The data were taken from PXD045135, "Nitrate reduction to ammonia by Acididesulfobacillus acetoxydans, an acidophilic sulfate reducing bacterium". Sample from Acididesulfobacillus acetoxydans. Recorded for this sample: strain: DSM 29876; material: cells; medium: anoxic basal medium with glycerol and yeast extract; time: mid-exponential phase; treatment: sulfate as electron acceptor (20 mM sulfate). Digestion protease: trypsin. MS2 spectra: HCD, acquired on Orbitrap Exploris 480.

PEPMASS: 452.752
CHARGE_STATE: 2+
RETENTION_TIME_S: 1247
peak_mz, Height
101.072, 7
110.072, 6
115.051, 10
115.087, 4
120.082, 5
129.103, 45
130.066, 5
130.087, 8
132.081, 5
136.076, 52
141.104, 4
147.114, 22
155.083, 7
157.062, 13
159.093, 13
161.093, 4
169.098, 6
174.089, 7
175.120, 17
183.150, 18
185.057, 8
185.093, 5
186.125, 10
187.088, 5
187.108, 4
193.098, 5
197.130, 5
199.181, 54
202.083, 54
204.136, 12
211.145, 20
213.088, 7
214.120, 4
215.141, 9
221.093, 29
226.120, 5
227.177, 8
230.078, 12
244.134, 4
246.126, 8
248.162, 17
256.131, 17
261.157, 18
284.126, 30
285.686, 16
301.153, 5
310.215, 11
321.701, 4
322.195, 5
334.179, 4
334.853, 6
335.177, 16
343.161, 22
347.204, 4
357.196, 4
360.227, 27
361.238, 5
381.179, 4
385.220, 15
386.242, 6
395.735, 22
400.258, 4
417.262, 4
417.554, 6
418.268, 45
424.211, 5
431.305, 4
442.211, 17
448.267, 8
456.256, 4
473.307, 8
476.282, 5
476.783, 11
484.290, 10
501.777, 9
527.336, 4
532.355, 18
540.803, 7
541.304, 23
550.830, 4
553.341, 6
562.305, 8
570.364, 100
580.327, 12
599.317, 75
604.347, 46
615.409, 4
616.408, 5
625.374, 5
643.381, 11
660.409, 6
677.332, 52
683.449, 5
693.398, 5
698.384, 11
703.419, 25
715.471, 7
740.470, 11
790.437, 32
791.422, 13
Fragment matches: y1-H2O+ at 129.103, y1-NH3+ at 130.087, y1+ at 147.114, imm W at 159.093, a2+ at 174.089, b2-NH3+ at 185.057, b2+ at 202.083, y2+ at 248.162, b3-NH3+ at 284.126, b3+ at 301.153, WGL internal at 357.196, y4-H2O+ at 400.258, y4+ at 418.268, y5+ at 604.347, y6+ at 703.419
Proposed peptide: SNVWGLTK [99%]
Monoisotopic mass: 903.4814 Da
Explained intensity: 24%
Cleavages seen: 5 of 7
Measured neutral mass: 903.489 Da
Order not shown by the fragments: S1-N2, G5-L6
Probably mixed in: RIDVDVQTGKVK (3+), giving b3+ at 385.220, b4+ at 484.290, b5+ at 599.317, y6+ at 660.409, b6+ at 698.384